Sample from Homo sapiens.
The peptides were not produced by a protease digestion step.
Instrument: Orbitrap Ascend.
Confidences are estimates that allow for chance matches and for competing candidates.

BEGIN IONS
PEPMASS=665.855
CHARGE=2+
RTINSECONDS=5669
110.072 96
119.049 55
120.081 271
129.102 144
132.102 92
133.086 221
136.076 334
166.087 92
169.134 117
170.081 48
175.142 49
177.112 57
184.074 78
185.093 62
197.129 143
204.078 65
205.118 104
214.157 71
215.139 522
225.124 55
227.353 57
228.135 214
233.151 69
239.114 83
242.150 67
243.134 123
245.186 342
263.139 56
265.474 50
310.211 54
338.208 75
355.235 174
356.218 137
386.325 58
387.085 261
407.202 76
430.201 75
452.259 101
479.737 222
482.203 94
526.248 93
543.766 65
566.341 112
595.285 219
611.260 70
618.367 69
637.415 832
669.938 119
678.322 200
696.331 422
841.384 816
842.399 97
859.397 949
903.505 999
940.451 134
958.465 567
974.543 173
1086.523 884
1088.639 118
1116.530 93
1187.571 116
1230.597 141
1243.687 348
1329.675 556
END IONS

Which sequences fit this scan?
THENLTYVQLL (99%)

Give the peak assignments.
110.072 is imm H | 132.102 is y1 | 136.076 is imm Y | 197.129 is internal LT-H2O | 214.157 is internal QL-CO | 215.139 is internal LT | 228.135 is internal NL | 239.114 is b2 | 242.150 is internal QL | 245.186 is y2 | 263.139 is internal YV | 355.235 is y3-H2O | 356.218 is y3-NH3 | 430.201 is b7 2+ | 479.737 is b8 2+ | 482.203 is b4 | 543.766 is b9 2+ | 595.285 is b5 | 678.322 is b6-H2O | 696.331 is b6 | 841.384 is b7-H2O | 859.397 is b7 | 940.451 is b8-H2O | 958.465 is b8 | 1086.523 is b9

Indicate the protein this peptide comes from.
Epiplakin (EPPK1, P58107), residues 2391 to 2401.

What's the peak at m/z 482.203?
The ion b4 gives the peak at m/z 482.203; it corresponds to the first 4 residues (THEN), charge 1+.

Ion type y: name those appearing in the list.
y1 and y2.

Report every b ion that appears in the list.
b2, b4, b5, b6, b7, b8 and b9.